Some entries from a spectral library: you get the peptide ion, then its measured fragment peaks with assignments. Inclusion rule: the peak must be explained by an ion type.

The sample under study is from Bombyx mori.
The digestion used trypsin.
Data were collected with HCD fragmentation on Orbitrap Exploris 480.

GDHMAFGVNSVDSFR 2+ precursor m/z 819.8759
158.094 51 (y1-NH3); 175.120 246 (y1); 207.114 60 (internal SF-CO); 235.109 52 (internal SF); 241.112 34 (internal HM-CO); 253.095 38 (internal DH)
269.109 109 (internal HM); 282.121 74 (a3); 292.106 379 (b3-H2O); 310.117 999 (b3); 322.190 26 (y2); 409.222 336 (y3)
413.164 128 (a4); 423.148 60 (b4-H2O); 441.158 289 (b4); 484.202 62 (a5); 494.185 53 (b5-H2O); 512.196 282 (b5)
524.255 42 (y4); 631.271 49 (a6); 659.264 85 (b6); 710.353 74 (y6); 716.287 43 (b7); 807.371 33 (y7-NH3)
824.396 169 (y7); 923.463 76 (y8); 963.461 32 (y9-NH3); 980.487 460 (y9); 1110.530 26 (y10-NH3); 1127.556 484 (y10)
1181.569 25 (y11-NH3); 1198.594 630 (y11); 1329.638 255 (y12)
Probability: 99%

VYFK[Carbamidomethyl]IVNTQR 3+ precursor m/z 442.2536
158.094 132 (y1-NH3); 175.120 713 (y1); 235.146 405 (a2); 263.141 84 (b2); 286.151 92 (y2-NH3); 327.204 101 (internal IVN)
404.228 109 (y3); 446.276 84 (internal FK[Carbamidomethyl]I); 458.278 115 (y7^2+); 501.246 111 (y4-NH3); 518.272 443 (y4); 531.810 83 (y8^2+)
600.317 72 (y5-NH3); 617.341 701 (y5); 730.427 999 (y6); 915.546 204 (y7)
Probability: 90%

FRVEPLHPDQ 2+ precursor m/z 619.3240
129.067 79 (y1-H2O); 130.051 74 (y1-NH3); 147.078 363 (y1); 244.096 67 (y2-H2O); 262.106 375 (y2); 287.152 91 (b2-NH3)
341.148 78 (y3-H2O); 342.131 41 (y3-NH3); 359.159 851 (y3); 440.249 111 (b7^2+); 478.205 78 (y4-H2O); 532.293 179 (b4)
546.292 180 (b9^2+); 706.363 48 (y6); 714.435 259 (a6); 742.431 513 (b6); 851.496 537 (a7); 862.458 53 (b7-NH3)
879.491 999 (b7)
Probability: 99%